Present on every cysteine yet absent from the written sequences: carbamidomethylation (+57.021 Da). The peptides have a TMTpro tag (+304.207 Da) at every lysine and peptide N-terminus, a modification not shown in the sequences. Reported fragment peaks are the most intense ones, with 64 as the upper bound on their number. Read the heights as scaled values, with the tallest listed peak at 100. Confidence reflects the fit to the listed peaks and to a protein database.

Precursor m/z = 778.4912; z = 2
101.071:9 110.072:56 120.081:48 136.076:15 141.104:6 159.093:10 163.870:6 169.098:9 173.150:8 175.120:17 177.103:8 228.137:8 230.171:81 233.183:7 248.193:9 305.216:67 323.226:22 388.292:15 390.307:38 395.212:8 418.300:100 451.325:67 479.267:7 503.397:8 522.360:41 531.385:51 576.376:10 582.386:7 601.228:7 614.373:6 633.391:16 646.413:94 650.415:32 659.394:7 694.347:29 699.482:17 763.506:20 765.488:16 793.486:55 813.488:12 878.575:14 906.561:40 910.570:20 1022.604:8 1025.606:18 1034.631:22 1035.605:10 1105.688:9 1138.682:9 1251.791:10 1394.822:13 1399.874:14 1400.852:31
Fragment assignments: 451.325 y1, 522.360 y2, 650.415 y3, 763.506 y4, 910.570 y5, 1025.606 y6, 1138.682 y7, 418.300 b1, 531.385 b2, 646.413 b3, 793.486 b4, 906.561 b5, 1034.631 b6, 633.391 y3-17, 390.307 a1, 503.397 a2, 765.488 a4, 878.575 a5, 101.071 Imm-Q, 120.081 Imm-F, 305.216 cleaved tag
Likeliest peptide: LIDFLQAK
Est. probability: 0.99
Modified residues: only the fixed ones
Molecular formula: C61[13C]14H124N12[15N]4O18
Precursor mass error: +3.1 ppm
Bonds covered: 7 of 7
Organism: Mus musculus
Measured neutral mass: 1554.968 Da

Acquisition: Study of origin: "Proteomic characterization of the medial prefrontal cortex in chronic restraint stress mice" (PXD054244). The sample material stems from Mus musculus. The protease used was trypsin. Which instrument? Orbitrap Fusion Lumos.